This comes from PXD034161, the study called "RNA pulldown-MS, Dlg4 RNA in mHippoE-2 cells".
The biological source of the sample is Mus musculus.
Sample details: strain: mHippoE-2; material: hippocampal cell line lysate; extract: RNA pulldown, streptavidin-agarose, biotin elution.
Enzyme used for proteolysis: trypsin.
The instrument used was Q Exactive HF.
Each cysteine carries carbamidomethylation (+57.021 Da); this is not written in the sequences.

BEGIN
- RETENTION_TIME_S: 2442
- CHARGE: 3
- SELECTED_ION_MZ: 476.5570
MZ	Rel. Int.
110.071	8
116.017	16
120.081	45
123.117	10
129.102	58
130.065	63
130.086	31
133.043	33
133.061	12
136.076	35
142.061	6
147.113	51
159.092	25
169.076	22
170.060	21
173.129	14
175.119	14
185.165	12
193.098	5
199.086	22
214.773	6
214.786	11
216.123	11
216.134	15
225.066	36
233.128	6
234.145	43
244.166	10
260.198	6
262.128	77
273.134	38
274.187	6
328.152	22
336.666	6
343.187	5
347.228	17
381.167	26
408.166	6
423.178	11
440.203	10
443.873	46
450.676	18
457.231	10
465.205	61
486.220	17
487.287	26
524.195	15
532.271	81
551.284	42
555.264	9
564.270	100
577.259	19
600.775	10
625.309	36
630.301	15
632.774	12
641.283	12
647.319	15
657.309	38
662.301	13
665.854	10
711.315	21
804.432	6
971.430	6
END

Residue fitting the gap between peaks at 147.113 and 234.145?
Peak-to-peak difference 87.032; matches serine (S), residue mass 87.032.

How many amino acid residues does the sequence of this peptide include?
Its length is 11 residues.

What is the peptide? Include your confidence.
NWRPYCGM(+15.99)LSK
Reliability: 99%

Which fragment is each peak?
y1-H2O 129.10 | y1-NH3 130.09 | immonium C(cam) 133.04 | immonium Y 136.08 | y1 147.11 | immonium W 159.09 | y2-H2O 216.13 | y2 234.15 | a2 273.13 | y3 347.23 | b3-NH3 440.20 | b3 457.23 | y8^2 486.22 | y5-CH4SO 487.29 | y9-CH4SO^2 532.27 | y5 551.28 | y9-H2O^2 555.26 | y9^2 564.27 | y10-CH4SO^2 625.31 | b10^2 641.28 | y6-CH4SO 647.32 | y10^2 657.31 | y6 711.32 | y8 971.43

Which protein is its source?
Exosome complex exonuclease RRP44 (Dis3, Q9CSH3), residues 352 to 362.